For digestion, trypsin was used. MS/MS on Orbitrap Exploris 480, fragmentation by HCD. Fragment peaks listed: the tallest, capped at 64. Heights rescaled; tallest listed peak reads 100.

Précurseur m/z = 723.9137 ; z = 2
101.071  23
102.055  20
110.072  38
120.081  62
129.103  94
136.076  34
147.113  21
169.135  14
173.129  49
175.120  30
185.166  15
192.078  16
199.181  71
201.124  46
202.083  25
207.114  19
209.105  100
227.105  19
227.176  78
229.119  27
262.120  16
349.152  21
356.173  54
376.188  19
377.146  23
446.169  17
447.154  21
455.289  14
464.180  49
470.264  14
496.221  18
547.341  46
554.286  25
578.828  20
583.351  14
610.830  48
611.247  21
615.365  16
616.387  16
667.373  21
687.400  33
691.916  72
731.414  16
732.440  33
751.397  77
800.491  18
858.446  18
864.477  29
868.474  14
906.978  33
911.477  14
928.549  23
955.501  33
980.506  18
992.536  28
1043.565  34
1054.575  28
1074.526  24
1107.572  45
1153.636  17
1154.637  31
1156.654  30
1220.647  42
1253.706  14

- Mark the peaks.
  101.07	Q immonium
120.08	F immonium
129.10	y1-18
147.11	y1
199.18	a2
227.18	b2
455.29	b4
470.26	int LLDQ
547.34	y4
554.29	y9^2
578.83	y10-64^2
583.35	b5
610.83	y10^2
667.37	y11^2
687.40	y6-64
691.92	parent-64^2
751.40	y6
864.48	y7
980.51	b9-17
992.54	y8
1043.57	y9-64
1107.57	y9
1156.65	y10-64
1220.65	y10

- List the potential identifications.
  {"LLLDQLGM[+15.9949]PFRK": "99%"}
Apparently also in the isolation window: HPALSIIPVAVSEQDAGALQR (3+, m/z 724.74): y1 175.12, y6 615.37, b7 732.44, y8 858.45, y10 1074.53